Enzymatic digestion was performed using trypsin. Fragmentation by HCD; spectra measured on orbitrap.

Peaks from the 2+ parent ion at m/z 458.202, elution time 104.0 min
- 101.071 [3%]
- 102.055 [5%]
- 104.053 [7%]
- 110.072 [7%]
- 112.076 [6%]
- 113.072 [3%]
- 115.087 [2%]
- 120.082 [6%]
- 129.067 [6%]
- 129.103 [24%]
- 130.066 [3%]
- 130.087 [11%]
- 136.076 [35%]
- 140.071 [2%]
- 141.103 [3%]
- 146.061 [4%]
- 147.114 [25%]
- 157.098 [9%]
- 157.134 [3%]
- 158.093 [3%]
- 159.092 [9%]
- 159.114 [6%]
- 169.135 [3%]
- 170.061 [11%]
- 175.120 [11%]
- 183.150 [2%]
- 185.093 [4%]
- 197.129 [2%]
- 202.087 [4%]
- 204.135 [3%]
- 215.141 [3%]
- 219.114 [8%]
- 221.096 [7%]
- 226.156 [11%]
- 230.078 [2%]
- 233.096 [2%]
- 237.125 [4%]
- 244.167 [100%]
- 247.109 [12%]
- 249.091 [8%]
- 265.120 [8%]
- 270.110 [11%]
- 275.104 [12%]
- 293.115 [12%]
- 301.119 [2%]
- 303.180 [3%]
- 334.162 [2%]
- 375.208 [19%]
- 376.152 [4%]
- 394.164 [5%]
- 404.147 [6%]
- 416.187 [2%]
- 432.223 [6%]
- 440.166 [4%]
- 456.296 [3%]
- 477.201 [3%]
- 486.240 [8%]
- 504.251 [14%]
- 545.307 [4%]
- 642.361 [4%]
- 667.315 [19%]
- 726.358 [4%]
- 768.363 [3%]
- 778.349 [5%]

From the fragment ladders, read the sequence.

Precursor (2+) at m/z 458.202: neutral mass 914.389 Da.

y series read C-terminus first; origin at water plus a proton (19.018):
y1 147.114: +128.096 = K
y2 244.167: +97.053 = P
y3 375.208: +131.041 = M
y4 504.251: +129.043 = E
y5 667.315: +163.064 = Y
y6 768.363: +101.048 = T
Gap between the last y ion and the whole peptide (MH+): 147.03 = M(+15.99)

So the match is M[+15.9949]TYEMPK, and its mass works out to 914.388 Da.

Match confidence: confident, 99%
Peaks accounted for:
E immonium 102.055
M immonium 104.053
y1-18 129.103
y1-17 130.087
Y immonium 136.076
y1 147.114
b2-64 185.093
a2 221.096
y2-18 226.156
internal-TY-28 237.125
y2 244.167
internal-TY-18 247.109
b2 249.091
internal-TY 265.120
internal-YE-18 275.104
internal-YE 293.115
y5^2 334.162
y3 375.208
internal-TYE-18 376.152
internal-TYE 394.164
b4-64 477.201
y4-18 486.240
y4 504.251
y5 667.315
y6 768.363